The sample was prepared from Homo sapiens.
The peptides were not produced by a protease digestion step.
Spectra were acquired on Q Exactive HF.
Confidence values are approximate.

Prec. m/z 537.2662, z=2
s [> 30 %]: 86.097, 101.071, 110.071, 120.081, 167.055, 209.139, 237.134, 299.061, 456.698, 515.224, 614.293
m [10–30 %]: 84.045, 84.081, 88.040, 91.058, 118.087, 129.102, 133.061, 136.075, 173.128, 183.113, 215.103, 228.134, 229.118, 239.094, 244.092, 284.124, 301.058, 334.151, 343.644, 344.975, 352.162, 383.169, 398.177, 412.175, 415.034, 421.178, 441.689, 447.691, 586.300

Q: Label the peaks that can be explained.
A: {"118.087": "y1 +V", "237.134": "b2 +HV", "352.162": "b3 +D", "515.224": "b4 +Y", "614.293": "b5 +V", "228.134": "y2-H2O", "229.118": "y2-NH3", "334.151": "b3-H2O", "209.139": "a2", "586.300": "a5", "84.045": "imm(Q-NH3)", "88.040": "imm(D)", "101.071": "imm(Q)", "110.071": "imm(H)", "136.075": "imm(Y)"}

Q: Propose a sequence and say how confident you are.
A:
1. HVDYVVDQV: firm, 99%

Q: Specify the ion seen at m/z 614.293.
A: mz=614.293; ion=b5; description=the first 5 residues (HVDYV), charge 1+

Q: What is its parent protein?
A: DNA topoisomerase 2-beta (TOP2B, Q02880), residues 346 to 354.

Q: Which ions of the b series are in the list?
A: b2, b3, b4 and b5.

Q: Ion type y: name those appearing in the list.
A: y1.